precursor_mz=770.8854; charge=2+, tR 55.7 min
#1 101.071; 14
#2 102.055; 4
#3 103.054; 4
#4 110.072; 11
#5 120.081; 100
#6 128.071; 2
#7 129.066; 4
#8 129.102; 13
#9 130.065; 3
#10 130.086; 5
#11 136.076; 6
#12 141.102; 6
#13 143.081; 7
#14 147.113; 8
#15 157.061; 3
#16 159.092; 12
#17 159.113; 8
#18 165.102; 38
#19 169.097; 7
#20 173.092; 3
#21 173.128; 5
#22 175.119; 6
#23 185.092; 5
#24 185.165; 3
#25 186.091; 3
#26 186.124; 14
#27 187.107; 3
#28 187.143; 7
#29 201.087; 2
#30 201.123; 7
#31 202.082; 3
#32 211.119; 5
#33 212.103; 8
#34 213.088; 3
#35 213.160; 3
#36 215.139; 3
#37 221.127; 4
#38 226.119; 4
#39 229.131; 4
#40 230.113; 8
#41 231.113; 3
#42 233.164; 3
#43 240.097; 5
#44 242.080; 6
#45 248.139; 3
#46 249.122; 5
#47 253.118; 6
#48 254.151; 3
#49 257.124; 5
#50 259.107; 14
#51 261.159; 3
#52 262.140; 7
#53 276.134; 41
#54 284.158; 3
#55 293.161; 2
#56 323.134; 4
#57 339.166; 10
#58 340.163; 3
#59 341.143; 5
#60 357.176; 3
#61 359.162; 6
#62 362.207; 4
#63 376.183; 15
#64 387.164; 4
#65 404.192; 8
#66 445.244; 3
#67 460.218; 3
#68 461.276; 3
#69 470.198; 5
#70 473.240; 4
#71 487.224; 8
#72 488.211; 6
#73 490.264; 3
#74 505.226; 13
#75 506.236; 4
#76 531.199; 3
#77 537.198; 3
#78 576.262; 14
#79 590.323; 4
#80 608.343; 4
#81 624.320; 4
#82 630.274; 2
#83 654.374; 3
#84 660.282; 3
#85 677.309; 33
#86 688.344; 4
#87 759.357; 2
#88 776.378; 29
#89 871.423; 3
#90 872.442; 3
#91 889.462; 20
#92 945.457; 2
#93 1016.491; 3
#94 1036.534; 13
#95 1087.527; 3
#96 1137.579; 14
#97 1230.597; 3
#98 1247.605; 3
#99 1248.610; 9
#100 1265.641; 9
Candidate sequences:
1) FQQTFIVTAENDK (0.99)
Modified residues: none
Formula: C69H105N17O23
Matched intensity: 61%
Cleavages seen: 10 of 12
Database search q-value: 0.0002
Source protein: NTF2-related export protein (Nxt1, Q9V3H8)
Protein positions: 108-120
Taxon: Drosophila melanogaster
Residues the ladder does not order: F1-Q2, T4-F5
Peak annotations: 120.081 (immonium F) | 276.134 (b2) | 677.309 (y6) | 776.378 (y7) | 889.462 (y8) | 376.183 (y3) | 101.071 (immonium Q) | 1137.579 (y10) | 576.262 (y5) | 259.107 (b2-NH3) | 505.226 (y4) | 129.102 (y1-H2O) | 1248.610 (y11-NH3) | 1265.641 (y11) | 147.113 (y1) | 230.113 (internal QT) | 404.192 (b3) | 212.103 (internal QT-H2O) | 262.140 (y2) | 201.123 (internal VT) | 488.211 (b4-NH3) | 173.128 (internal VT-CO) | 249.122 (internal TF) | 130.086 (y1-NH3) | 257.124 (internal QQ) | 362.207 (internal TFI) | 102.055 (immonium E) | 387.164 (b3-NH3) | 221.127 (internal TF-CO) | 688.344 (y12-H2O^2) | 229.131 (internal QQ-CO) | 624.320 (y11-H2O^2) | 233.164 (internal FI-CO) | 660.282 (y6-NH3) | 185.165 (internal IV-CO) | 173.092 (internal TA) | 872.442 (y8-NH3) | 261.159 (internal FI) | 231.113 (internal TF-H2O) | 461.276 (internal TFIV) | 248.139 (a2) | 490.264 (internal QTFI) | 213.160 (internal IV) | 201.087 (internal AE) | 759.357 (y7-NH3)

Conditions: Taxon: Drosophila melanogaster. Proteins were subjected to digestion with trypsin. Spectra were recorded on Q Exactive using HCD fragmentation.